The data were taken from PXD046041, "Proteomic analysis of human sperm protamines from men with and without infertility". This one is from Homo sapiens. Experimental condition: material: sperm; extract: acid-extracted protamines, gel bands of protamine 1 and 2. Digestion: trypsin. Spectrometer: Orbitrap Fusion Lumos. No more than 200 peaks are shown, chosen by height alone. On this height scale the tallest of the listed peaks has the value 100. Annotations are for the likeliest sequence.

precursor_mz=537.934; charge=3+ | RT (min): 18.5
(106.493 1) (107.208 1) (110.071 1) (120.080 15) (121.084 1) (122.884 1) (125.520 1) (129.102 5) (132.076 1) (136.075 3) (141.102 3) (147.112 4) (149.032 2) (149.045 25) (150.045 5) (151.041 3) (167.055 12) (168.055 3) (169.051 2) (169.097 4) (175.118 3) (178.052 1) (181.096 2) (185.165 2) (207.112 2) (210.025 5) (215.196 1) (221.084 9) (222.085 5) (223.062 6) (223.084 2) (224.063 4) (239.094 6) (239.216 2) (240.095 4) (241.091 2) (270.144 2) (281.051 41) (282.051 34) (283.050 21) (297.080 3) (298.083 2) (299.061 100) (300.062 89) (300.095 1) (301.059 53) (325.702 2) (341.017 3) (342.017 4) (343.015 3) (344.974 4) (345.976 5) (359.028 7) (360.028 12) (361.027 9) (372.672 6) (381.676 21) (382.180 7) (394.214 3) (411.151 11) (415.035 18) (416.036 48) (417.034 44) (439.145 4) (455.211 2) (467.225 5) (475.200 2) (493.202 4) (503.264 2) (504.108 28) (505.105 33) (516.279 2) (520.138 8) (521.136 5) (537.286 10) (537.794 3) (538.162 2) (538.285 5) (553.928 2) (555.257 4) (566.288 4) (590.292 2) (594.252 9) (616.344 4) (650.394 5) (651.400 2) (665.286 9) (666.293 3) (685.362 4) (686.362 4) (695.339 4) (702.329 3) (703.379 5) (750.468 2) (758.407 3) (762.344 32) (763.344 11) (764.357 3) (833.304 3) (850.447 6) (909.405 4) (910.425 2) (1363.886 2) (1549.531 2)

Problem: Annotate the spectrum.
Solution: 762.344: y7, 381.676: y7^2, 120.080: immonium F, 763.344: y7 isotope, 594.252: y5, 665.286: y6, 382.180: y7^2 isotope, 850.447: b7, 372.672: y7-H2O^2, 703.379: b6, 129.102: y1-H2O, 909.405: y8, 685.362: b6-H2O, 493.202: y4, 555.257: y10^2, 147.112: y1, 616.344: b5, 666.293: y6 isotope, 455.211: y8^2, 503.264: b4, 121.084: immonium F isotope

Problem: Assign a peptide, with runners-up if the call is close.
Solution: M(ox)KLNISFPATGC(cm)QK (high, 99%)